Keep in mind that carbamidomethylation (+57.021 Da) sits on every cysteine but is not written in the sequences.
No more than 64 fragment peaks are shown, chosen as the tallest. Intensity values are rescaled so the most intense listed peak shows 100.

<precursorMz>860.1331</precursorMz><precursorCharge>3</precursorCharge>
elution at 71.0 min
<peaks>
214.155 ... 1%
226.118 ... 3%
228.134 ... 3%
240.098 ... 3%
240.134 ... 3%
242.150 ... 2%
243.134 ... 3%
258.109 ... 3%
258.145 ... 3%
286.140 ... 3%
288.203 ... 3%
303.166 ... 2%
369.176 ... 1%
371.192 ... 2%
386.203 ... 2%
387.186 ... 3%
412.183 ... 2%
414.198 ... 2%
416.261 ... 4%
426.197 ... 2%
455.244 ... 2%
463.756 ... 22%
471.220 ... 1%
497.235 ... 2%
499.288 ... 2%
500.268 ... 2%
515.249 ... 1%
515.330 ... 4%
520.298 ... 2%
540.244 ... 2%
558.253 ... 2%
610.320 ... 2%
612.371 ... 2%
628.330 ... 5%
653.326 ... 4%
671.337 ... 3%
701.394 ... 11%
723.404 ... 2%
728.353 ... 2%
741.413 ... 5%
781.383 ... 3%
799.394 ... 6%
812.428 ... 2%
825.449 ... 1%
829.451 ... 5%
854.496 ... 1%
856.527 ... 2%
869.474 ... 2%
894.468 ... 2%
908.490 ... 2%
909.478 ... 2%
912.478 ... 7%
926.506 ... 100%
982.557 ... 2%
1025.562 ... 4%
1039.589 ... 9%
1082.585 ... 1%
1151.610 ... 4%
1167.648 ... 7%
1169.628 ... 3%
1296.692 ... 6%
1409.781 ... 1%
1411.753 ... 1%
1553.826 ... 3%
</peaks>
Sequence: ADVQGSLGAILGSLEQLPQGEVQIR (99%)
Modifications: none; Precursor error: +0.5 ppm; Cleavages seen: 20 of 24; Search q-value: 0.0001; Taxon: Synechocystis sp.; Residues the ladder does not order: A1-V3, G20-E21, I24-R25
Ions assigned:
  926.506 y8
  463.756 y8++
  701.394 y6
  1039.589 y9
  912.478 b10
  1167.648 y10
  799.394 b9
  1296.692 y11
  829.451 y7
  515.330 y4
  416.261 y3
  653.326 b7-H2O
  1151.610 b13-H2O
  1025.562 b11
  286.140 b3
  258.109 internal EQ
  226.118 internal PQ
  240.098 internal EQ-H2O
  671.337 b7
  228.134 internal VQ
  258.145 a3
  781.383 b9-H2O
  288.203 y2
  243.134 internal LE
  1553.826 y14
  387.186 internal GSLE
  894.468 b10-H2O
  371.192 internal LEQ
  455.244 y8-NH3++
  414.198 b4
  812.428 y7-NH3
  909.478 y8-NH3
  412.183 internal PQGE
  242.150 internal QL
  558.253 b6
  520.298 y9++
  540.244 b6-H2O
  908.490 y8-H2O
  728.353 b8
  386.203 a4
  1411.753 b15
  1082.585 b12
  1409.781 y12
  214.155 internal QL-CO
  471.220 b5
  825.449 y15-NH3++

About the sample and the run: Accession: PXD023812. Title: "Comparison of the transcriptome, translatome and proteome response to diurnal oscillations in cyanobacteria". Taxonomy: Synechocystis sp. PCC 6803 substr. GT-I. Proteins were subjected to digestion with trypsin. Peptides were fragmented with HCD and the spectra were recorded on Q Exactive HF.